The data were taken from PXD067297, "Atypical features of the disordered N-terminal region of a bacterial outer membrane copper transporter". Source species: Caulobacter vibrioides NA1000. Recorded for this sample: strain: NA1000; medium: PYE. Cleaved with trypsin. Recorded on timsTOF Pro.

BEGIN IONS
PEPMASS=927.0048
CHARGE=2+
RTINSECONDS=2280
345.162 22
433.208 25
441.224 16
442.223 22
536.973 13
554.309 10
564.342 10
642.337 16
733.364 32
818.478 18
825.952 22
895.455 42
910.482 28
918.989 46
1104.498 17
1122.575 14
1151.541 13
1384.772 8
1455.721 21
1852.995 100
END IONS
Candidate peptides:
1) GHFVLSSGLHSPVFLQK: 0.90
Chemical formula: C87H133N23O22; Precursor error: -2.4 ppm; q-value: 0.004; Protein's organism: Caulobacter vibrioides; Precursor neutral mass: 1851.995 Da; Specificity: one end was not made by the enzyme; Order not fixed by the main ion series: G1-V4, S6-H10, P12-K17
Identified fragments:
m/z 441.224: b_4
m/z 554.309: b_5
m/z 818.478: y_7
m/z 1122.575: b_11
m/z 1852.995: parent